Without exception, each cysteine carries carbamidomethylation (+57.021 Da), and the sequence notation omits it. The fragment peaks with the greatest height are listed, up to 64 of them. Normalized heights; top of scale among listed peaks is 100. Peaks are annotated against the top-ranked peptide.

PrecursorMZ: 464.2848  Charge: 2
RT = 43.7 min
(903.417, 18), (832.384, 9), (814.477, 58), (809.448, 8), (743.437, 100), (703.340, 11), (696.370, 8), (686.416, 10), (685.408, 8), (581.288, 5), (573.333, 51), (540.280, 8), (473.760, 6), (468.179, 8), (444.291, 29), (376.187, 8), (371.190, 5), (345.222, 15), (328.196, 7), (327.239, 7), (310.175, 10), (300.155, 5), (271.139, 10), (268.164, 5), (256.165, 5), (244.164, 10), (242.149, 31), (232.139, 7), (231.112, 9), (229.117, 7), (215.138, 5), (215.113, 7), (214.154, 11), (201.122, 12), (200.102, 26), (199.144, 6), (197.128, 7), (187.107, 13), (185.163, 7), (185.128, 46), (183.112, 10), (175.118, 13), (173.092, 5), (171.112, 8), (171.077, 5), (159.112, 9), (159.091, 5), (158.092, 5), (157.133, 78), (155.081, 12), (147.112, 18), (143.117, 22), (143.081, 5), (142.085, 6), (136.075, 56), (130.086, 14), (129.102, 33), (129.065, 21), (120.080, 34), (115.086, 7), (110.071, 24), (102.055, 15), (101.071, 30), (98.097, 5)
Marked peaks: nothing assigned
Putative peptide: no confident match

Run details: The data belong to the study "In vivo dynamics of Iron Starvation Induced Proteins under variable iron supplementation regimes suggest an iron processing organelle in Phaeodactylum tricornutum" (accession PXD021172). Sampled organism(s): Phaeodactylum tricornutum. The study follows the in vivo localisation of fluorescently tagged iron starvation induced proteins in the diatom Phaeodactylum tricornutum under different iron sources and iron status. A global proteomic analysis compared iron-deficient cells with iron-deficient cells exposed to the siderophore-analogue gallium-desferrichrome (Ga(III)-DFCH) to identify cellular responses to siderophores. Protein digestion was performed with trypsin. Mass spectrometer used: Q Exactive Plus.